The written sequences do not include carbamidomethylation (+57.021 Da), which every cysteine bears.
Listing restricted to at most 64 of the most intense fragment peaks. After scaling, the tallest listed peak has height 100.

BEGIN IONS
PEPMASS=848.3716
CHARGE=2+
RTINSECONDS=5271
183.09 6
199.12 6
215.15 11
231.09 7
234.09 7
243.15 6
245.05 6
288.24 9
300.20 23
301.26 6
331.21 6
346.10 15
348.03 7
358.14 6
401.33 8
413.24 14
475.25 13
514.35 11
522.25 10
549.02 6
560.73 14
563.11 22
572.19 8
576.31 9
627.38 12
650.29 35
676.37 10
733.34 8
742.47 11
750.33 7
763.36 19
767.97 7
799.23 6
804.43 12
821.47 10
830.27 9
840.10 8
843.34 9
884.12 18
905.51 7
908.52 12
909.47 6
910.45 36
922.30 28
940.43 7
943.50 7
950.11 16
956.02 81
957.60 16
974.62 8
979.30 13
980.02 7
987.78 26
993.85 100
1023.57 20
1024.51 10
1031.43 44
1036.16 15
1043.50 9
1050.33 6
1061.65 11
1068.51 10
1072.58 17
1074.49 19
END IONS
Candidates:
* DDDETPIFLSPCMR (99%)
Chemical formula: C71H110N18O26S2
Monoisotopic mass: 1694.7280 Da
Bond coverage: 9 of 13
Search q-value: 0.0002
Protein: DNA (cytosine-5)-methyltransferase 1 (Dnmt1, P13864)
Measured neutral mass: 1694.729 Da
Ions assigned:
m/z 910.45: y7
m/z 650.29: y5
m/z 563.11: y4
m/z 1023.57: y8
m/z 763.36: y6
m/z 346.10: b3
m/z 560.73: y9(2+)
m/z 475.25: b4
m/z 1024.51: y8 isotope
m/z 576.31: b5
m/z 288.24: y2-18
m/z 733.34: y12(2+)
m/z 231.09: b2

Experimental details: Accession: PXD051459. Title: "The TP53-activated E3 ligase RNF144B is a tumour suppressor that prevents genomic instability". Source organism: Mus musculus. Sample details: material: oncogene-expressing (E1A, HRas G12V) mouse embryonic fibroblasts; genotype: Rnf144b knockdown (shRNA); medium: DMEM with 10% FBS. Peptides were generated by digestion with trypsin. MS2 spectra: HCD, acquired on Orbitrap Eclipse. The fragment scans are low resolution (about ±0.5 m/z).